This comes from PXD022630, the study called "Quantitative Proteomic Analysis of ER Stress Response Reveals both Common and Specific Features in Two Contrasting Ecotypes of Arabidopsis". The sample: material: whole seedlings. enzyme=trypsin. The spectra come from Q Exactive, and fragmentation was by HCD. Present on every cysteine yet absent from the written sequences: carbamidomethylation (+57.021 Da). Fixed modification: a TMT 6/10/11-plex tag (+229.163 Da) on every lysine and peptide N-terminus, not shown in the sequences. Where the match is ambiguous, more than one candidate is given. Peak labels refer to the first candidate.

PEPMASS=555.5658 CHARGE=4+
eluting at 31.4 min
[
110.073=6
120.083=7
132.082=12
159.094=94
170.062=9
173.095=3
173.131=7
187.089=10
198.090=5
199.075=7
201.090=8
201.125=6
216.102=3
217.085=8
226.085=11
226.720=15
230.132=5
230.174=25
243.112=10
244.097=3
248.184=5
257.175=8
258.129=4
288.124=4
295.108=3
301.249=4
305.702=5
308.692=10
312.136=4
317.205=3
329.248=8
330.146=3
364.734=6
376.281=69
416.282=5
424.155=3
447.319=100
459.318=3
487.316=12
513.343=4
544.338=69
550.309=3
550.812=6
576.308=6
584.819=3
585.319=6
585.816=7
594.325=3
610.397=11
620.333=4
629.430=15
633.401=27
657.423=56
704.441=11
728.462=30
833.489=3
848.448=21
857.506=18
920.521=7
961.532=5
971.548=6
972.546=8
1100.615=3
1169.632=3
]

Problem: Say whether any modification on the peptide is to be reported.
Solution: No.

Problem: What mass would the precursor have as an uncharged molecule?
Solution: Result 2218.234 Da; calc: (m/z − 1.00728) × 4.

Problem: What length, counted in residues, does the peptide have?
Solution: 17 residues.

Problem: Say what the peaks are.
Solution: 376.281 -> y(1) +K, 447.319 -> y(2) +A, 633.401 -> y(3) +W, 317.205 -> y(3)^2+, 704.441 -> y(4) +A, 833.489 -> y(5) +E, 920.521 -> y(6) +S, 329.248 -> b(1) +V, 487.316 -> b(3) +SA, 544.338 -> b(4) +G, 657.423 -> b(5) +L, 728.462 -> b(6) +A, 857.506 -> b(7) +E, 971.548 -> b(8) +N, 308.692 -> y(3)-17^2+, 301.249 -> a(1), 459.318 -> a(3), 629.430 -> a(5), 173.095 -> int. AE-28, 173.131 -> int. SL-28, 198.090 -> int. QS-18, 199.075 -> int. SE-18, 201.090 -> int. AE, 201.125 -> int. SL, 216.102 -> int. QS, 217.085 -> int. SE, 226.085 -> int. EN-18, 230.132 -> int. AW-28, 243.112 -> int. NQ, 244.097 -> int. EN, 258.129 -> int. AW, 288.124 -> int. SEA, 312.136 -> int. NQS-18, 330.146 -> int. NQS, 159.094 -> imm. W, 230.174 -> cleaved tag

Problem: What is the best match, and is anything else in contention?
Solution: VSAGLAENQSLSEAWAK
Estimated confidence: very strong

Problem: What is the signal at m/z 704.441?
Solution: The identity of the m/z 704.441 peak is y(4): the last 4 residues (AWAK), charge 1+.